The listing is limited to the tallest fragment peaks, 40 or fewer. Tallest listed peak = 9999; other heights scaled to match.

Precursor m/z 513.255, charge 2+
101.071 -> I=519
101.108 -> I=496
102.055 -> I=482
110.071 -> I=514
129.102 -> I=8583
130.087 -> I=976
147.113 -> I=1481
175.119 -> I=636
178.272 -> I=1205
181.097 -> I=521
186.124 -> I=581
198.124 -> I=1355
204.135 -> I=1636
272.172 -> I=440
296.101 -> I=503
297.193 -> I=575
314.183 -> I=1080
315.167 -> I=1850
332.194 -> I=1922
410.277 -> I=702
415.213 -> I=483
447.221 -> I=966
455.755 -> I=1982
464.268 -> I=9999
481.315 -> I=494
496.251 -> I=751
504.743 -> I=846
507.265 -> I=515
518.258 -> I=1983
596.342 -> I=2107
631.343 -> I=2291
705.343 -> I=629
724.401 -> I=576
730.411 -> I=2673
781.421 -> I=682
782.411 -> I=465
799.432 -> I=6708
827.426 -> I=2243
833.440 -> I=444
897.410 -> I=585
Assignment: KS(+79.97)VLADQGK
Certainty: firm
Modifications: phosphorylation on S2
Chemical formula: C40H73N12O17P
Calculated monoisotopic mass: 1024.4954 Da
Share of listed intensity explained: 83%
Neutral mass: 1024.495 Da
Order taken from the database: none
Peak identities: {"y_1 +K": 147.11, "y_2 +G": 204.14, "y_3 +Q": 332.19, "y_4 +D": 447.22, "y_5 +A": 518.26, "y_6 +L": 631.34, "y_7 +V": 730.41, "y_8 +S(+79.97)": 897.41, "b_2 +KS(+79.97)": 296.10, "y_1-H2O": 129.10, "y_1-NH3": 130.09, "y_2-H2O": 186.12, "y_3-H2O": 314.18, "y_3-NH3": 315.17, "y_8-H3PO4": 799.43, "b_2-H3PO4": 198.12, "b_3-H3PO4": 297.19, "b_4-H3PO4": 410.28, "b_5-H3PO4": 481.32, "b_6-H3PO4": 596.34, "b_7-H3PO4": 724.40, "b_8-H3PO4": 781.42, "a_1": 101.11, "p-H3PO4++": 464.27, "p-NH3++": 504.74, "imm Q": 101.07, "b_8-H3PO4 13C": 782.41}

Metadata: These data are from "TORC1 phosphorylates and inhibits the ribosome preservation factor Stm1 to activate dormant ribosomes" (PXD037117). The study's record names Saccharomyces cerevisiae and Homo sapiens. Sample conditions: extract: phosphopeptides (Fe(III)-IMAC enrichment). Tandem mass spectra were obtained on Orbitrap Fusion Lumos.